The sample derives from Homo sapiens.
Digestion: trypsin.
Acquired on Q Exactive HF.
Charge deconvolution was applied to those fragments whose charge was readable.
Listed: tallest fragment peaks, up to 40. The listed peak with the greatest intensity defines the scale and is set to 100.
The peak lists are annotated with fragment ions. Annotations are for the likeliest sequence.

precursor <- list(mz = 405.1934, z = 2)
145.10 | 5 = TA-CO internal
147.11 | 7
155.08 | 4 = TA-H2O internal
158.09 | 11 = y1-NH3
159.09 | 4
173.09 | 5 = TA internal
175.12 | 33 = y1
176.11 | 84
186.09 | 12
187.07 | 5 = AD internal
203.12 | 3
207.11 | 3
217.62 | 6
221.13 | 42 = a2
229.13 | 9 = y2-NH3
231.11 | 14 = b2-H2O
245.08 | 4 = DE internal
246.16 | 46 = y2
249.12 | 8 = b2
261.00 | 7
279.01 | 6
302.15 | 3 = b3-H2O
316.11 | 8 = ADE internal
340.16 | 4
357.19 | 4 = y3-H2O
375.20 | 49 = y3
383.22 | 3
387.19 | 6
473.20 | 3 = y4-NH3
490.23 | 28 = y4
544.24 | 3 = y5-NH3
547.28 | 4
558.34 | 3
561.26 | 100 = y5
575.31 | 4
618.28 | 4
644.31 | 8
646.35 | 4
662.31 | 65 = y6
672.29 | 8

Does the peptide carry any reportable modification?
None.

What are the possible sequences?
FTADEAR (0.99)

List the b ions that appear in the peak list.
b2.

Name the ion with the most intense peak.
The annotation at m/z 561.26 is y5, which stands for the last 5 residues (ADEAR), charge 1+.

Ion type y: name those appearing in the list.
y1, y2, y3, y4, y5 and y6.